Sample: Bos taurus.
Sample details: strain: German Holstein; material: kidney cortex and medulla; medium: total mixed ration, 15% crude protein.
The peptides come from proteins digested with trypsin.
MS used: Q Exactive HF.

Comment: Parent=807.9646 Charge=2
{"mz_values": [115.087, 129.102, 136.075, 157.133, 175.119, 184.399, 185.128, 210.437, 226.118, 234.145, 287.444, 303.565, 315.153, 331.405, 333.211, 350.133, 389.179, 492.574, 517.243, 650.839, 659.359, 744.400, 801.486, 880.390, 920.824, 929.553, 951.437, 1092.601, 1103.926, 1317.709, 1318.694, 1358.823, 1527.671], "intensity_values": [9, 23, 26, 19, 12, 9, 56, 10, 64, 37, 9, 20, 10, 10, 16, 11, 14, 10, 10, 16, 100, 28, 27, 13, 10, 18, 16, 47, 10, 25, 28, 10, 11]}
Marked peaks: {"129.102": "y1-H2O", "136.075": "Y immonium", "157.133": "a2", "185.128": "b2", "226.118": "PQ internal", "234.145": "y2", "333.211": "y3", "389.179": "PQY internal", "517.243": "PQYQ internal", "650.839": "y12-NH3^2", "659.359": "y12^2", "801.486": "y8", "1092.601": "y10", "1317.709": "y12"}
Best hit: LALPQYQGLQVAVSK
Conf.: 0.99
Calculated mass: 1613.9141 Da
Mass error: +0.3 ppm
Intensity explained: 65%
Cleavages seen: 6 of 14
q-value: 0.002
Protein: Protein amnionless (AMN, F1MQD9)
Location: 279-293
Residues the ladder does not order: L1-A2, P4-Q5, Y6-Q7, G8-A12, S14-K15